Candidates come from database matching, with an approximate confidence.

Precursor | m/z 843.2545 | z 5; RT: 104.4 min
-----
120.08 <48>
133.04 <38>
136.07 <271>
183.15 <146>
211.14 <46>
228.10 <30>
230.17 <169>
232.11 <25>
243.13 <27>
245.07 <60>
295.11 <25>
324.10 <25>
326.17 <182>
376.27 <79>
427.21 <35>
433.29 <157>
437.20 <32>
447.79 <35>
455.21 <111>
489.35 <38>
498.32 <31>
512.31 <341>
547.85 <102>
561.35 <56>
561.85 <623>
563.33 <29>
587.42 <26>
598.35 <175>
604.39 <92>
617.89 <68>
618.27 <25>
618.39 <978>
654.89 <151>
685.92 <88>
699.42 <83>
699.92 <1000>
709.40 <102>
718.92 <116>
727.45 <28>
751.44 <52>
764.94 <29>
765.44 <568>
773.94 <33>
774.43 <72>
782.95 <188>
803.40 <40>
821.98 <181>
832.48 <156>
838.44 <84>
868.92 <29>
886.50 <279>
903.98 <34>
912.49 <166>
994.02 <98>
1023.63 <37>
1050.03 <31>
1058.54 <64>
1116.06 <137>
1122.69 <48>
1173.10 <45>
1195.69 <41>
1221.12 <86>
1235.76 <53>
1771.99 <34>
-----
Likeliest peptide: (tmt)-K(tmt)HGLEVIYMIEPIDEYC(cam)VQQLK(tmt)EFEGK(tmt) - almost certain
Modified residues: a TMT 6/10/11-plex tag on the N-terminus, a TMT 6/10/11-plex tag on K1, carbamidomethylation on C17, a TMT 6/10/11-plex tag on K22 and a TMT 6/10/11-plex tag on K27; Formula: C181[13C]16H311N39[15N]4O53S2; Intensity explained: 89%; Cleavages seen: 22 of 26; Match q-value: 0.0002; Source protein: Heat shock protein HSP 90-alpha (Hsp90aa1, P07901); Protein's organism: Mus musculus; Observed mass: 4211.236 Da; Residues the ladder does not order: H2-L4, P12-I13, F24-E25
Annotated peaks: b8++ (699.92); b7++ (618.39); b6++ (561.85); b9++ (765.44); b5++ (512.31); b11++ (886.50); imm. Y (136.07); y9++ (782.95); int(PID) (326.17); b10++ (821.98); y6++ (598.35); intact tag (230.17); y11++ (912.49); y2 (433.29); y10++ (832.48); y7++ (654.89); int(PI-CO) (183.15); y14++ (1116.06); y8++ (718.92); int(EPID) (455.21); y4 (709.40); y12++ (994.02); y16++ (1221.12); y5 (838.44); y1 (376.27); y9-NH3++ (774.43); y13++ (1058.54); int(DE) (245.07); b7 (1235.76); imm. F (120.08); b6 (1122.69); int(PI) (211.14); y6 (1195.69); imm. C(cam) (133.04); b5 (1023.63); b4++ (447.79); b11 (1771.99); y11-NH3++ (903.98); y9-H2O++ (773.94); y13-NH3++ (1050.03); int(QQLK(tmt)) (727.45); int(LE) (243.13); b1 (587.42); int(PIDEY) (618.27); int(YM) (295.11); int(YC(cam)) (324.10)

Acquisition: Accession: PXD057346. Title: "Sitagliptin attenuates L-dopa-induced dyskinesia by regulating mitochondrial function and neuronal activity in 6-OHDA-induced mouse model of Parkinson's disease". This sample is of Mus musculus origin. Experimental condition: run type: fraction series; material: striatum; mixed conditions: vehicle + L-dopa and sitagliptin + L-dopa; fraction: fraction 11. Digestion was done with trypsin. Measured on Orbitrap Exploris 240 (HCD).